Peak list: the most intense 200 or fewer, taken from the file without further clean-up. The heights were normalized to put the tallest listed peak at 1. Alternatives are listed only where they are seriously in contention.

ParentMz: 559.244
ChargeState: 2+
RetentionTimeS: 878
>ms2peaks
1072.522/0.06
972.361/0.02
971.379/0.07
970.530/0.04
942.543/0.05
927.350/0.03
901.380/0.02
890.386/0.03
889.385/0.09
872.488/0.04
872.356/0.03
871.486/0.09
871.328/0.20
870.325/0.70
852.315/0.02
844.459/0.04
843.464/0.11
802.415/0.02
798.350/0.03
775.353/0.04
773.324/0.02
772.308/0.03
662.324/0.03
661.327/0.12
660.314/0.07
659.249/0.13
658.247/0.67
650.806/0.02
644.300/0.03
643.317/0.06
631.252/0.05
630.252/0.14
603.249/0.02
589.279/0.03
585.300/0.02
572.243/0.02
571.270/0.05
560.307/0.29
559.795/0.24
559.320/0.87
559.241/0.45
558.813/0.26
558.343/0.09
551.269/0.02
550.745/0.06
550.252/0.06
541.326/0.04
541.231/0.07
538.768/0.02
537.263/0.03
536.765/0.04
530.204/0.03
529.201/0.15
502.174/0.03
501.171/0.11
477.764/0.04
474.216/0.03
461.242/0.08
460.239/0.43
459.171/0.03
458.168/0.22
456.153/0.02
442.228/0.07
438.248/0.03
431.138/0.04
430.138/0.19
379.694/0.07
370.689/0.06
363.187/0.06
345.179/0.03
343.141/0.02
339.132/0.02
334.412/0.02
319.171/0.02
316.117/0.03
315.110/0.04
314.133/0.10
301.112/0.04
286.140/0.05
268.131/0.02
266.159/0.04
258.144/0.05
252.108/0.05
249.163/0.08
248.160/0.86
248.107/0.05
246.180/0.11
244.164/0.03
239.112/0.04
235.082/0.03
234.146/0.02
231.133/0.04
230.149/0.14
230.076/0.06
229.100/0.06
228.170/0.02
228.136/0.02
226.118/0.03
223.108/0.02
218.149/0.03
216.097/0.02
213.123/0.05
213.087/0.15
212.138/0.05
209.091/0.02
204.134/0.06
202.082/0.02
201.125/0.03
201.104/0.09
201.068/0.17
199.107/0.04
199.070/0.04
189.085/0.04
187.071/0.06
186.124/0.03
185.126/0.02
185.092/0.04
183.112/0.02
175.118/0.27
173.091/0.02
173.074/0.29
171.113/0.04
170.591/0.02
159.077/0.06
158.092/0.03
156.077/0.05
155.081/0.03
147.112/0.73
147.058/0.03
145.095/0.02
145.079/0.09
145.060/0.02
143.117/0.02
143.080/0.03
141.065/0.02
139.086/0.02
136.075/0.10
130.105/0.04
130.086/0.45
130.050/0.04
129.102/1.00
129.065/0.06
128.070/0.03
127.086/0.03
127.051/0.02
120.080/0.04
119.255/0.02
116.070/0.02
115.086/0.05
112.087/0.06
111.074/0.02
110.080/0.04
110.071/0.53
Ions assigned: nothing assigned
Likeliest peptide: no peptide assigned
Observed mass: 1116.473 Da

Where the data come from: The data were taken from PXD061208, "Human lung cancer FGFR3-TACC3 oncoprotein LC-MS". In terms of species, the sample is from Homo sapiens. Recorded for this sample: strain: A549; material: cell lysate immunoprecipitate; genotype: FGFR3 overexpression; extract: anti-FLAG immunoprecipitation. The protein sample was treated with trypsin for digestion. Setup: Orbitrap Exploris 480, HCD.